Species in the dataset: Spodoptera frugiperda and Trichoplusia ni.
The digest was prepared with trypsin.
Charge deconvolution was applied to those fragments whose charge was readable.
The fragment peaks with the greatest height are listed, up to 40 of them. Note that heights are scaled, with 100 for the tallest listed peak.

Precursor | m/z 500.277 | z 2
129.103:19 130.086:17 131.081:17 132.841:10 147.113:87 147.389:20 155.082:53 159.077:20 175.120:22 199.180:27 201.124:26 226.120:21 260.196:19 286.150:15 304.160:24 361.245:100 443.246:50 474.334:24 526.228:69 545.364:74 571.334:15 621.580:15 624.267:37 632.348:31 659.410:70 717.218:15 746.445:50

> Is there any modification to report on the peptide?
Modified: yes (cyclisation to pyroglutamate on the N-terminus).

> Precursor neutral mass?
The m/z less the proton mass (1.00728), all multiplied by 2, is 998.539 Da.

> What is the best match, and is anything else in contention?
(pyro)-QAASNAITLK
Assignment confidence: 99%
Alternative assignments: none

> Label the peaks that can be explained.
  361.245 y3
  147.113 y1
  545.364 y5
  659.410 y6
  526.228 b6
  155.082 a2
  746.445 y7
  474.334 y4
  226.120 a3
  159.077 internal AS
  129.103 y1-H2O
  260.196 y2
  130.086 y1-NH3
  131.081 internal AS-CO